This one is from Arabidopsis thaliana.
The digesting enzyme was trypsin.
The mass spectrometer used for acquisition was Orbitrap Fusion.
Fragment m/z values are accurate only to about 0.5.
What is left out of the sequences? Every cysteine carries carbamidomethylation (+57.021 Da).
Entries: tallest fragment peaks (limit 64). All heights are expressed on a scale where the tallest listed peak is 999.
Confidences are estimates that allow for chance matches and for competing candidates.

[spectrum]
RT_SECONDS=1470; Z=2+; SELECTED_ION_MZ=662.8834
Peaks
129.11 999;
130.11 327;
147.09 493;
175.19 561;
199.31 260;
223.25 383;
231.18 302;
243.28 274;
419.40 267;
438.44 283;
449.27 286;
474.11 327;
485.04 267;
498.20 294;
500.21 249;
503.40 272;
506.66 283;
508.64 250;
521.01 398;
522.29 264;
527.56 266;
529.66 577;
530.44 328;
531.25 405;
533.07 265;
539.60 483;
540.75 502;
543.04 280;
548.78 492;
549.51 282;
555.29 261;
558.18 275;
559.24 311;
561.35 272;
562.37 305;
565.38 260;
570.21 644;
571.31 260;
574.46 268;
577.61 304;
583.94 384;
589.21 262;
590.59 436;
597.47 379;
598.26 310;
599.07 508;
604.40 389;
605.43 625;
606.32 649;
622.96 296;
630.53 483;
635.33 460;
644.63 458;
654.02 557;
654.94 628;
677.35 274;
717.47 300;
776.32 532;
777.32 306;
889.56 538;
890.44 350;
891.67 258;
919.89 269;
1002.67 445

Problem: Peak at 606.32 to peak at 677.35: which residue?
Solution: Observed difference: 71.03. Matching residue: alanine (A). Residue mass: 71.04.

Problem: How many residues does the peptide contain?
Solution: Residues: 13.

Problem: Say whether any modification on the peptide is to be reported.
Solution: No, none to report.

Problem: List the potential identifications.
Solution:
1) GKHIIVATGSDVK	near certain, 99%

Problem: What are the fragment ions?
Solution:
ion	m/z
y1-H2O	129.11
y1	147.09
b4-NH3	419.40
b5	549.51
y11-H2O^2	561.35
y6	606.32
precursor-H2O^2	654.02
y7	677.35
y8	776.32
y8+i	777.32
y9	889.56
y9+i	890.44
y10	1002.67